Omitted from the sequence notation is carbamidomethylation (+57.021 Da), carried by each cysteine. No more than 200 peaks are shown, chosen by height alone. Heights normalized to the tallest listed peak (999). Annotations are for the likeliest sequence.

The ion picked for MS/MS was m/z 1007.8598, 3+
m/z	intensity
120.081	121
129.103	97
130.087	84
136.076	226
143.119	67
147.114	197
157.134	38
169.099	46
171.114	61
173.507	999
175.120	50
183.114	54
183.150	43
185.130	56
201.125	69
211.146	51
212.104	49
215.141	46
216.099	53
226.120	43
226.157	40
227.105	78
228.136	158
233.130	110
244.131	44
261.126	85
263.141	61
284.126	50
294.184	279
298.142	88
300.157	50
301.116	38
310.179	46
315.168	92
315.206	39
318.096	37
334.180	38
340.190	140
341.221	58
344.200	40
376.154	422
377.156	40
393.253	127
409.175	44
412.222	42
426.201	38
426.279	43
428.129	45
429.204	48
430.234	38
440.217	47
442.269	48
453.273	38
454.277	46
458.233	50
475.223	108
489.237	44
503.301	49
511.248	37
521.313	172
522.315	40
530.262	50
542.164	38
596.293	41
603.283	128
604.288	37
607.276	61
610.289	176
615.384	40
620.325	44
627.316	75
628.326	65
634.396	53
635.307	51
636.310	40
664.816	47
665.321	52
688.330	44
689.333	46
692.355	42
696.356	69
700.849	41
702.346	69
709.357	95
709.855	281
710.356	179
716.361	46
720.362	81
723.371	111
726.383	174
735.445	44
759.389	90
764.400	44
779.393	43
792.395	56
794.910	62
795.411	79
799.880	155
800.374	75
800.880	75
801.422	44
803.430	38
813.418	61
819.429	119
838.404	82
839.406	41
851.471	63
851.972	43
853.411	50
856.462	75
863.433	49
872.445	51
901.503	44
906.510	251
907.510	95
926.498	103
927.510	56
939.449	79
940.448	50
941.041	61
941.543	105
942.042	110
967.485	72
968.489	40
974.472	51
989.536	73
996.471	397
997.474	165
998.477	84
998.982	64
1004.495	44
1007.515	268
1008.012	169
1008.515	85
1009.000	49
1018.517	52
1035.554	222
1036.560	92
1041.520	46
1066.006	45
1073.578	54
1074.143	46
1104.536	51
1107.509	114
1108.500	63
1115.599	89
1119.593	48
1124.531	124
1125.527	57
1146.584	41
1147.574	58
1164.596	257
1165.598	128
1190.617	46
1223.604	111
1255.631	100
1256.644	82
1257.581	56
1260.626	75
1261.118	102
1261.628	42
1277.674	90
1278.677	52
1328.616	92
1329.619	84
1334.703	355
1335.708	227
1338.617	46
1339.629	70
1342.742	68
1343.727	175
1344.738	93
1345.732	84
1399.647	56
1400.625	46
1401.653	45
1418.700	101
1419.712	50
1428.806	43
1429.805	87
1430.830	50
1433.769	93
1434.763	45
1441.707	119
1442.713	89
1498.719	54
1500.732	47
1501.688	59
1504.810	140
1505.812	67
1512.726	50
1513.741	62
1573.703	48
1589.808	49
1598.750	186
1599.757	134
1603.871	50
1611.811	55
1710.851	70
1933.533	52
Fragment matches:
* 120.081 = Imm-F
* 129.103 = y1-H2O+
* 130.087 = y1-NH3+
* 136.076 = Imm-Y
* 147.114 = y1+
* 216.099 = int(GSA)
* 228.136 = b2+
* 294.184 = y2+
* 298.142 = b3-NH3+
* 300.157 = int(GLE)
* 301.116 = int(EGN)
* 315.168 = b3+
* 334.180 = int(YVA)
* 341.221 = int(IQV)
* 393.253 = y3+
* 412.222 = b4+
* 429.204 = int(GLEE)
* 442.269 = int(TIQV)
* 503.301 = y4-H2O+
* 521.313 = y4+
* 522.315 = y4+ 13C
* 610.289 = b7-NH3+
* 627.316 = b7+
* 634.396 = y5+
* 709.357 = b8-NH3+
* 726.383 = b8+
* 735.445 = y6+
* 795.411 = b9-H2O+
* 813.418 = b9+
* 906.510 = y8+
* 907.510 = y8+ 13C
* 926.498 = b10+
* 927.510 = b10+ 13C
* 1035.554 = y9+
* 1036.560 = y9+ 13C
* 1146.584 = y10-H2O+
* 1147.574 = y10-NH3+
* 1164.596 = y10+
* 1165.598 = y10+ 13C
* 1255.631 = b13+
* 1256.644 = b13+ 13C
* 1277.674 = y11+
* 1278.677 = y11+ 13C
* 1334.703 = y12+
* 1335.708 = y12+ 13C
* 1418.700 = b14+
* 1419.712 = b14+ 13C
* 1433.769 = y13+
* 1434.763 = y13+ 13C
* 1500.732 = b15-NH3+
* 1504.810 = y14+
* 1505.812 = y14+ 13C
* 1603.871 = y15+
Call: LNSPGSAVSLSQNYVAVGLEEGNTIQVFK
Reliability: 0.99
Elemental formula: C133H213N35O45
Calculated monoisotopic mass: 3020.5455 Da
Precursor mass error: +4.0 ppm
Cleavages seen: 22 of 28
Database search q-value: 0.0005
Protein's organism: Saccharomyces cerevisiae
Order not fixed by the main ion series: L1-N2, G5-A7, S11-N13, G22-N23

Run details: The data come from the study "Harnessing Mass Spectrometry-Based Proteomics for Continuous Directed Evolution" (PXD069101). The origin of the sample is Saccharomyces cerevisiae. Conditions of this sample: method: nano C18 LC, Orbitrap Fusion DDA, label-free. Digestion of the proteins employed trypsin. How were the ions fragmented? By HCD.